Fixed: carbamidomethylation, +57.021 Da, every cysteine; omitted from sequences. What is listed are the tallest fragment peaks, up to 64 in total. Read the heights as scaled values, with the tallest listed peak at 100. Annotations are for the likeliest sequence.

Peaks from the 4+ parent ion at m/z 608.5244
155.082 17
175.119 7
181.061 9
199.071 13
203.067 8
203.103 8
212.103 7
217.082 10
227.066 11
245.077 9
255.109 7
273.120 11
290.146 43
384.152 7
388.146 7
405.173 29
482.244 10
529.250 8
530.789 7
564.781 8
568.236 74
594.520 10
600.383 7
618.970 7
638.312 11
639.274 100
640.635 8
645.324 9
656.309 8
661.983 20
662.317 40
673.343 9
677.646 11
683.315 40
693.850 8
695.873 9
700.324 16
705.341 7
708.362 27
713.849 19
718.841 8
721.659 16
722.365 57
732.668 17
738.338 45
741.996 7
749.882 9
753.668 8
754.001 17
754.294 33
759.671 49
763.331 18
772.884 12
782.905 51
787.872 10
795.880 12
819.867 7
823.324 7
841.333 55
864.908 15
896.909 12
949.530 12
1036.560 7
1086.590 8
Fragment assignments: y2 at 290.146 | y3 at 405.173 | y4 at 568.236 | y5 at 639.274 | y6 at 754.294 | y7 at 841.333 | y17+++ at 683.315 | y18+++ at 721.659 | y19+++ at 759.671 | b2 at 155.082 | b4 at 384.152 | b10++ at 564.781 | b11++ at 638.312 | b13++ at 722.365 | b14++ at 795.880 | b16++ at 896.909 | y2-NH3 at 273.120 | y3-NH3 at 388.146 | y7-H2O at 823.324 | b13-NH3++ at 713.849 | SD internal at 203.067 | PN internal at 212.103 | DE-CO internal at 217.082 | DE-H2O internal at 227.066 | DE internal at 245.077
Top hit: GPNDERFGVRFPAM[+15.9949]SDAYDRD
ID confidence: confident
Modifications: oxidation on M14
Molecular formula: C103H151N31O36S
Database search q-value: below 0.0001

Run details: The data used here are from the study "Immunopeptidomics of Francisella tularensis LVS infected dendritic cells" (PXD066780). The workflow contained no protease digestion step. The instrument in this experiment was Q Exactive.